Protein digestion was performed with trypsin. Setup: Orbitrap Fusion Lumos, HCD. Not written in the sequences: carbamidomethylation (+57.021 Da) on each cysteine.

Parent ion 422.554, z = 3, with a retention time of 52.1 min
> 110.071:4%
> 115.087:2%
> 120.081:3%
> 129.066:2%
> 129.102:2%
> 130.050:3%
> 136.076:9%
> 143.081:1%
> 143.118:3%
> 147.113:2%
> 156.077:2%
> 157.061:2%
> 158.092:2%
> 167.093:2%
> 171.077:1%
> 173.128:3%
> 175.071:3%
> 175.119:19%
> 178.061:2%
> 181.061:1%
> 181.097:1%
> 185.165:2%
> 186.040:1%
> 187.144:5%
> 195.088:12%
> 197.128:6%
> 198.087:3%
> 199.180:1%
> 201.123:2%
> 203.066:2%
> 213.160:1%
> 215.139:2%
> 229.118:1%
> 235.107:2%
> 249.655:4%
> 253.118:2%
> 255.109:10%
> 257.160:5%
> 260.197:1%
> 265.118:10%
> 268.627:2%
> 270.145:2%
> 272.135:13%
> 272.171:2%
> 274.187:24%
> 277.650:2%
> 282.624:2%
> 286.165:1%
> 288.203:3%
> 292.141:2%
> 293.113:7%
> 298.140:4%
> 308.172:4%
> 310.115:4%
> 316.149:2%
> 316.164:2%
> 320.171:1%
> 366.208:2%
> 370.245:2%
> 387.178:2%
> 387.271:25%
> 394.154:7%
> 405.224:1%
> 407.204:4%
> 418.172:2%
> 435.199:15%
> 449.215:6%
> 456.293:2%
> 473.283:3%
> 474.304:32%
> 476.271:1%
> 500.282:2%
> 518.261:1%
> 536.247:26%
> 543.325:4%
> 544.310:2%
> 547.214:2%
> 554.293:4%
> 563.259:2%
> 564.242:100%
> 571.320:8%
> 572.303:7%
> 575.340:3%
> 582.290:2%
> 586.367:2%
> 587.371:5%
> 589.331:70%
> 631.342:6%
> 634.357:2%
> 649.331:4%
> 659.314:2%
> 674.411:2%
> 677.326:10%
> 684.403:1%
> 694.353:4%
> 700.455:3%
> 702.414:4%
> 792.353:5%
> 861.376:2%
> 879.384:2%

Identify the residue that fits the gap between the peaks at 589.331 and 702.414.
The distance between the peaks is 113.083, which fits the residue mass of leucine or isoleucine (L/I), 113.084.

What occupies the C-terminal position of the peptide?
Arginine (R)

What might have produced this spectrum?
#1 DRYEIN[+0.9840]SLVR [0.99]

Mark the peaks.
[(564.242, "b4"), (589.331, "y5"), (474.304, "y4"), (536.247, "a4"), (387.271, "y3"), (274.187, "y2"), (175.119, "y1"), (435.199, "b3"), (272.135, "b2"), (255.109, "b2-NH3"), (677.326, "b5"), (265.118, "int. YE-CO"), (136.076, "immonium Y"), (571.320, "y5-H2O"), (293.113, "int. YE"), (572.303, "y5-NH3"), (449.215, "int. RYE"), (257.160, "y2-NH3"), (792.353, "b6"), (407.204, "a3"), (702.414, "y6"), (649.331, "a5"), (298.140, "int. IN[+0.9840]S-H2O"), (175.071, "int. N[+0.9840]S-CO"), (173.128, "int. SL-CO"), (203.066, "int. N[+0.9840]S"), (201.123, "int. SL"), (861.376, "b7-H2O"), (158.092, "y1-NH3"), (316.149, "int. IN[+0.9840]S"), (659.314, "b5-H2O"), (418.172, "b3-NH3"), (879.384, "b7"), (185.165, "int. LV-CO"), (370.245, "y3-NH3"), (282.624, "b4(2+)"), (547.214, "b4-NH3"), (456.293, "y4-H2O"), (229.118, "int. IN[+0.9840]"), (684.403, "y6-H2O"), (213.160, "int. LV"), (320.171, "int. RY"), (286.165, "y5-H2O(2+)")]

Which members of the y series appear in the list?
y1, y2, y3, y4, y5 and y6.

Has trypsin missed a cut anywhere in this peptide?
missed=1; after R2.

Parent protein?
Aggrecan core protein (ACAN, P16112), residues 2464 to 2473.